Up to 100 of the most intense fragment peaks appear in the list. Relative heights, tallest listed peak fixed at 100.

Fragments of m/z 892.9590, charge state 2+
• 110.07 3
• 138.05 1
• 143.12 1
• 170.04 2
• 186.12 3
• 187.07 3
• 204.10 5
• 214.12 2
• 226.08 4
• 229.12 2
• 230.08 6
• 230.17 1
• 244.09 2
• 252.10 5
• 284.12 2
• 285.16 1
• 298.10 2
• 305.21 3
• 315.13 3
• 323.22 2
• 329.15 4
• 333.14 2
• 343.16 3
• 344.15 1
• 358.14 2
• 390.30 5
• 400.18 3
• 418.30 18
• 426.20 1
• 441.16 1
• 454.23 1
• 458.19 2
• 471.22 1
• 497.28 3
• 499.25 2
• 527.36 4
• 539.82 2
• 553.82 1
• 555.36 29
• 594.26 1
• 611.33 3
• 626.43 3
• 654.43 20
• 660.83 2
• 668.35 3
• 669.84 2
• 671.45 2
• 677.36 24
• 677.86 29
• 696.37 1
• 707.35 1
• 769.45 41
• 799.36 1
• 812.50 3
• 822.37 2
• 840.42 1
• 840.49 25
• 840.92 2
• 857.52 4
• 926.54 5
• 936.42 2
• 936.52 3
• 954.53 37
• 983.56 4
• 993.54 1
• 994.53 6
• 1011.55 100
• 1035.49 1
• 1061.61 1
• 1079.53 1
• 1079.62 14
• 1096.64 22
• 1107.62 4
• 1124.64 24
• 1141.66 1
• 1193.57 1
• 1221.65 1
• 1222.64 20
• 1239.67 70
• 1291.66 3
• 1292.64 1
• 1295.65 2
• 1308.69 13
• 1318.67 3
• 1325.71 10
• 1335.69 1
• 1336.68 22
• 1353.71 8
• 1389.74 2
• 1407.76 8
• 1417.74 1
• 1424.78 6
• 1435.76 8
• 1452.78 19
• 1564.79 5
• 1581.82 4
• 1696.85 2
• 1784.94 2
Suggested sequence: [TMTpro]-IHVDANGIDNVENA (firm)
Mods: a TMTpro tag on the N-terminus | Error: +0.5 ppm | Explained intensity: 86% | Cleavages seen: 12 of 13 | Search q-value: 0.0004 | Observed mass: 1783.903 Da | Order not fixed by the main ion series: N13-A14
Matched peaks: imm H = 110.07 | internal NV-CO = 186.12 | y2-NH3 = 187.07 | y2 = 204.10 | internal NV = 214.12 | internal EN-H2O = 226.08 | internal ID = 229.12 | internal DN = 230.08 | internal EN = 244.09 | internal NGI = 285.16 | tag ion = 305.21 | y3-H2O = 315.13 | internal DNV = 329.15 | y3 = 333.14 | internal IDN = 343.16 | internal DANG = 358.14 | a1 = 390.30 | internal VDAN = 400.18 | b1 = 418.30 | internal DNVE = 458.19 | b7-H2O²⁺ = 497.28 | a2 = 527.36 | b8-H2O²⁺ = 553.82 | b2 = 555.36 | b9-H2O²⁺ = 611.33 | a3 = 626.43 | b3 = 654.43 | b10-H2O²⁺ = 668.35 | b10²⁺ = 677.36 | b10²⁺ 13C = 677.86 | b4 = 769.45 | a5 = 812.50 | b5 = 840.49 | a6 = 926.54 | b6-H2O = 936.52 | b6 = 954.53 | a7 = 983.56 | b7-H2O = 993.54 | b7-NH3 = 994.53 | b7 = 1011.55 | a8 = 1096.64 | b8-NH3 = 1107.62 | b8 = 1124.64 | b9-H2O = 1221.65 | b9-NH3 = 1222.64 | b9 = 1239.67 | a10 = 1325.71 | b10-H2O = 1335.69 | b10-NH3 = 1336.68 | b10 = 1353.71 | a11 = 1424.78 | b11-NH3 = 1435.76 | b11 = 1452.78 | b12-NH3 = 1564.79 | b12 = 1581.82

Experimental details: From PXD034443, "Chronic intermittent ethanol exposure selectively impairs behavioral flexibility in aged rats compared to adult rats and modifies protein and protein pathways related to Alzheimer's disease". The sample was prepared from Rattus norvegicus. Sample conditions: material: hippocampus; time: aged (70 weeks old at start); tmt mix: ethanol gavage and water gavage rats; fraction: 14. Proteins were proteolysed with trypsin. These spectra were measured on Q Exactive HF.